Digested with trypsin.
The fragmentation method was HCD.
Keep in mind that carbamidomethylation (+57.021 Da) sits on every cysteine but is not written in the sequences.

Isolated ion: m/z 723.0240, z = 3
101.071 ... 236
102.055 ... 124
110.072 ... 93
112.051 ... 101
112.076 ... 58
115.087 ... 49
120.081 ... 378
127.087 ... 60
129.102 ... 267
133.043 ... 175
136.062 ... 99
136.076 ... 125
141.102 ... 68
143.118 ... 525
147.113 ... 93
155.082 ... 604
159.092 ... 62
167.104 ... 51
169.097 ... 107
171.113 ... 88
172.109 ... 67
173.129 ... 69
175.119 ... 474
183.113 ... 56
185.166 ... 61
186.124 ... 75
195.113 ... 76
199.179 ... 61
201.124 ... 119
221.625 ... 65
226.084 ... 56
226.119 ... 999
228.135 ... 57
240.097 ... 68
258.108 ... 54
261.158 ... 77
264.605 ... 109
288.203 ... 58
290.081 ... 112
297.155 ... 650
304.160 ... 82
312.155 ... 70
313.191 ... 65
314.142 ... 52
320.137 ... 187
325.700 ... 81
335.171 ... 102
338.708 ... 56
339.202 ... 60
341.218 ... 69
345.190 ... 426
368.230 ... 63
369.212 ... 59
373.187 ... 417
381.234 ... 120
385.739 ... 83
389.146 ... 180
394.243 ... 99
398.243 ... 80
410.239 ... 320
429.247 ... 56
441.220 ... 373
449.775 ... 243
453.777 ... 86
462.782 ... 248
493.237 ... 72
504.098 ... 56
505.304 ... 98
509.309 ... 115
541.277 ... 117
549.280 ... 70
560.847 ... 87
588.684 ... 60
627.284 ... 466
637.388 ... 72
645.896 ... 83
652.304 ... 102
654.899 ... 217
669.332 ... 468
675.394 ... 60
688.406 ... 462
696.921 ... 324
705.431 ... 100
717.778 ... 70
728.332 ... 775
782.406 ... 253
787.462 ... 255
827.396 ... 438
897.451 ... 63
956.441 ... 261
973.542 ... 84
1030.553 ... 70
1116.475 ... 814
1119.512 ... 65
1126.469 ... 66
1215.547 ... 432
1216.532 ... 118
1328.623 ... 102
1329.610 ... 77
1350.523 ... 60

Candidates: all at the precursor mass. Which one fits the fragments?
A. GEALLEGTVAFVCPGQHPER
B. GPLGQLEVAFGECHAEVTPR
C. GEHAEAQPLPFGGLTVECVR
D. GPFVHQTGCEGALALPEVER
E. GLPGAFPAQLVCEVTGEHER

Final answer: E, GLPGAFPAQLVCEVTGEHER. Count of matched b and y ions: 3 for A, 2 for B, 1 for C, 3 for D and 12 for E.

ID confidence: 0.99
Peak assignments:
PGA internal 226.119
y9 1116.475
y6 728.332
PAQ internal 297.155
a2 143.118
y1 175.119
y5 627.284
y7 827.396
y10 1215.547
LVC internal 373.187
immonium F 120.081
y3 441.220
PAQL internal 410.239
y8 956.441
immonium Q 101.071
VCE internal 389.146
immonium C(cam) 133.043
immonium E 102.055
PGAFPA internal 541.277
PAQLV internal 509.309
y11 1328.623
immonium H 110.072
b2 171.113
y2 304.160
QLV internal 341.218
LPGA internal 339.202
y5^2 314.142